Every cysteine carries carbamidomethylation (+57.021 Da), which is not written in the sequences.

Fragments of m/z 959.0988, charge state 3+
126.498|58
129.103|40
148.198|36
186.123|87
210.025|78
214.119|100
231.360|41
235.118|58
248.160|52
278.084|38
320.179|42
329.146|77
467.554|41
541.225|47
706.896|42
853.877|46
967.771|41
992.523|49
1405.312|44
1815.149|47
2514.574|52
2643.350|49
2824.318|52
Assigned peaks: 129.103 y1-H2O; 186.123 a2; 214.119 b2; 248.160 y2; 329.146 b3; 541.225 b5-NH3
Peptide candidates: {"VNDQTMNSAPHPSSLADALNM(+15.99)GSSADTK": "45%", "VNDQTM(+15.99)NSAPHPSSLADALNMGSSADTK": "15%", "something else": "40%"}
Precursor neutral mass: 2874.275 Da

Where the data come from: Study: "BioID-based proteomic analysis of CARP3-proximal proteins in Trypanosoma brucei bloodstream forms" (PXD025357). Sample: Trypanosoma brucei. Recorded for this sample: material: cells; time: bloodstream form. Peptides were produced with trypsin as the protease. Source instrument: Q Exactive. Multiply charged fragments may be listed at their singly charged m/z, since the data were charge-deconvoluted.